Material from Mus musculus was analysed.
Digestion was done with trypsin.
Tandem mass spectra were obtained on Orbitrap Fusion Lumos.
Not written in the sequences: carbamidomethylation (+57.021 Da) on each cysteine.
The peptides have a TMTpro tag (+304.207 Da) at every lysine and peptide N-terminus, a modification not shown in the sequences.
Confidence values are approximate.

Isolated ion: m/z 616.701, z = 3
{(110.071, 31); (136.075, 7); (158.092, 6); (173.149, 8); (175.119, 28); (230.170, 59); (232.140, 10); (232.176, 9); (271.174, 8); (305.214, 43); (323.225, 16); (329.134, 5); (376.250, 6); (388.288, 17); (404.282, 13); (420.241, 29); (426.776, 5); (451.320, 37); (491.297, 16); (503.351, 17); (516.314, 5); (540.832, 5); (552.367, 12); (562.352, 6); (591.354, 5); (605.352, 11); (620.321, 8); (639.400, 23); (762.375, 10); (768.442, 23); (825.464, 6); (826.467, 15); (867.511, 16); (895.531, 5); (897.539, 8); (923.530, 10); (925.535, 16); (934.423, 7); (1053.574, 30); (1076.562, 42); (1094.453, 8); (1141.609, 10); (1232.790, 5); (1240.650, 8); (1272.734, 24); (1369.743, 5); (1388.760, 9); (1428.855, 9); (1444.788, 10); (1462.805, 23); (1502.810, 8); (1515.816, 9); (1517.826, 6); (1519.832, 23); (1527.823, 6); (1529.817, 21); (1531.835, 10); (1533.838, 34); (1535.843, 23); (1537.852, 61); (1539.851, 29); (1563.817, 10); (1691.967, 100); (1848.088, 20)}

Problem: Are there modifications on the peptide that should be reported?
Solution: The answer is no.

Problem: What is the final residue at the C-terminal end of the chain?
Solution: It is lysine (K).

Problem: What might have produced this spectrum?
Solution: {"DKEVESTK": 0.99}

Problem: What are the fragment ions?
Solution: whole tag at 305.214 | y1 at 451.320 | b1 at 420.241 | y3 at 639.400 | y4 at 768.442 | precursor at 1848.088 | b3^2 at 491.297 | y5 at 867.511 | y2 at 552.367 | b5^2 at 605.352 | y7 at 1428.855 | b4^2 at 540.832 | b2^2 at 426.776

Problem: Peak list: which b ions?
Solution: b1, b2, b3, b4 and b5.

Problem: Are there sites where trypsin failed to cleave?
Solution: 1 (after K2).

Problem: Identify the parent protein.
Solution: Biorientation of chromosomes in cell division protein 1-like 1 (Bod1l, E9Q6J5), residues 364 to 371.

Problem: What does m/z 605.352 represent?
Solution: Assignment for m/z 605.352: b5^2, i.e. the first 5 residues (DKEVE), charge 2+.